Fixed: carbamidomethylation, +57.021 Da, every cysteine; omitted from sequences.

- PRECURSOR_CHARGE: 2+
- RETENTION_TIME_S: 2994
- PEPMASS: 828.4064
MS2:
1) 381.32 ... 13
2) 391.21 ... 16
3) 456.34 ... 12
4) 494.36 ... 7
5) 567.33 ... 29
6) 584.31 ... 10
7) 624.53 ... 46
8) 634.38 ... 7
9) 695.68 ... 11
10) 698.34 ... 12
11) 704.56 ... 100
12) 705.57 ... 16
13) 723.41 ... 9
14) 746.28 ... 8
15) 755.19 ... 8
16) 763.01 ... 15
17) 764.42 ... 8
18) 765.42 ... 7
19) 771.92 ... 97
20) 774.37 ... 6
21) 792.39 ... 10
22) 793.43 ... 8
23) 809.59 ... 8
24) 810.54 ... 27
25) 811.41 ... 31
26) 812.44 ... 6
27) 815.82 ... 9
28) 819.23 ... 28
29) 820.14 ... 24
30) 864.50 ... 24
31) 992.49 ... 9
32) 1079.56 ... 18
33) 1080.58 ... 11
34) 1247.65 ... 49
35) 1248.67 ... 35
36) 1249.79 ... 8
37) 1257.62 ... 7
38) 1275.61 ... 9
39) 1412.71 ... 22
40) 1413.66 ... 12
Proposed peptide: FTCPASQCPIIHPK (secure, 99%)
Modified residues: only the fixed ones
Formula: C73H114N20O20S2
Theoretical neutral mass: 1654.7960 Da
Mass error: +1.4 ppm
Explained intensity: 55%
Labelled peaks: 381.32 y3; 391.21 b3-H2O; 494.36 y4; 624.53 y11(2+); 704.56 y6 or y12(2+); 755.19 y13(2+); 764.42 a7; 774.37 b7-H2O; 792.39 b7; 819.23 precursor-H2O(2+); 864.50 y7; 992.49 y8; 1079.56 y9; 1080.58 y9 iso1; 1247.65 y11; 1248.67 y11 iso1; 1257.62 b11-H2O; 1275.61 b11; 1412.71 b12; 1413.66 b12 iso1

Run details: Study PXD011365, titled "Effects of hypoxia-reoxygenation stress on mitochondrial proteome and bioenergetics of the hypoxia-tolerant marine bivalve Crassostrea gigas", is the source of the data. The sample derives from Magallana gigas. Sample details: material: gill mitochondria; extract: phosphoprotein-enriched mitochondrial proteins. Cleavage enzyme: trypsin. MS2 fragmentation method: CID. Expect fragment mass errors of up to 0.5 m/z.